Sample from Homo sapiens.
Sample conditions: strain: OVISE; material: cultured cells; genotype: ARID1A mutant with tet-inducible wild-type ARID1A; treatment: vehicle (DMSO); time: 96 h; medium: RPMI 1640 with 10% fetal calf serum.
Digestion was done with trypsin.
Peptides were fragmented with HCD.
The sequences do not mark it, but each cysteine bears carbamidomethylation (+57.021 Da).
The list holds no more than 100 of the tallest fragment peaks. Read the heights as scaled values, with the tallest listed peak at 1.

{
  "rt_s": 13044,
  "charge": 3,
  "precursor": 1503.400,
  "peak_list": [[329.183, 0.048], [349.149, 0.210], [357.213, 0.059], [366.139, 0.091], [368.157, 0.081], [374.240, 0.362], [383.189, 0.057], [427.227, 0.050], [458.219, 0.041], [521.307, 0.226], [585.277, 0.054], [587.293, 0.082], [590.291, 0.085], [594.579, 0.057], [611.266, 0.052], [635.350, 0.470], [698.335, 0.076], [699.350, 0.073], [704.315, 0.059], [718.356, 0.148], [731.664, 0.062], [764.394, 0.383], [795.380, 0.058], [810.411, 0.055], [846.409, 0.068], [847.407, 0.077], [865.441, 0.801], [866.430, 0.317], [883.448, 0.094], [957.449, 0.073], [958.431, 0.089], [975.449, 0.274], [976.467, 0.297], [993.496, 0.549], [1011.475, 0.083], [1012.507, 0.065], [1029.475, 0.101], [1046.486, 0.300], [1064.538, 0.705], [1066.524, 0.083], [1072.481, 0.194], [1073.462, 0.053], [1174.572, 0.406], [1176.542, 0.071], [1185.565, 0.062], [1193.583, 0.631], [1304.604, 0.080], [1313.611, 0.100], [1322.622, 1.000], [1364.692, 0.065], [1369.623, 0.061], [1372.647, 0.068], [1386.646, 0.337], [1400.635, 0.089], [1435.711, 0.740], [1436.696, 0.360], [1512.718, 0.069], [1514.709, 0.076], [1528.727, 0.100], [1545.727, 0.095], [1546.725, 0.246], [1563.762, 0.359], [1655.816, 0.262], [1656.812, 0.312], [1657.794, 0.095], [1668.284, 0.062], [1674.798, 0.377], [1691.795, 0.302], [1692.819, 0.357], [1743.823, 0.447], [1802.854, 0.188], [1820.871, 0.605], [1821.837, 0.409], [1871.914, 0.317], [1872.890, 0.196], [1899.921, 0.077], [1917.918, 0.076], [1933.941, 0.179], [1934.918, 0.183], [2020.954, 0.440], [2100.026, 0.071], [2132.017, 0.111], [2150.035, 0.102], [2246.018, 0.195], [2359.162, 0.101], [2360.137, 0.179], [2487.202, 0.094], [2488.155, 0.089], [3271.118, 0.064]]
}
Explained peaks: 374.240 y3; 521.307 y4; 635.350 y5; 764.394 y6; 865.441 y7; 993.496 y8; 1064.538 y9; 1193.583 y10; 1322.622 y11; 1435.711 y12; 1563.762 y13; 1691.795 y14; 1820.871 y15; 1933.941 y16; 2020.954 y17; 349.149 b3; 590.291 b5; 718.356 b6; 846.409 b7; 975.449 b8; 1046.486 b9; 1174.572 b10; 1386.646 b12; 1655.816 b15; 1871.914 b17; 2246.018 b21; 2359.162 b22; 2487.202 b23; 1657.794 b30²⁺; 357.213 y3-NH3; 976.467 y8-NH3; 1176.542 y10-NH3; 1304.604 y11-H2O; 1545.727 y13-H2O; 1546.725 y13-NH3; 1674.798 y14-NH3; 1802.854 y15-H2O; 2132.017 y18-NH3; 1066.524 y18-NH3²⁺; 957.449 b8-H2O; 958.431 b8-NH3; 1029.475 b9-NH3; 1369.623 b12-NH3; 329.183 EAK internal; 383.189 PDGL internal; 427.227 QGLQ internal; 847.407 b7 iso1; 1656.812 b15 iso1
Match: YQGLQQQEAKPDGLVTDSSAELQSLEQQLEEAQTENFNIK at M+1 (strong, 85%)
Formula: C192H304N52O73
Calculated monoisotopic mass: 4506.1674 Da
From protein: Early endosome antigen 1 (EEA1, Q15075)
Position in protein: 116-155
Protein's organism: Homo sapiens
Order not shown by the fragments: Y1-G3, L4-Q5, P11-D12, G13-V15, T16-D17, S18-E21, N38-K40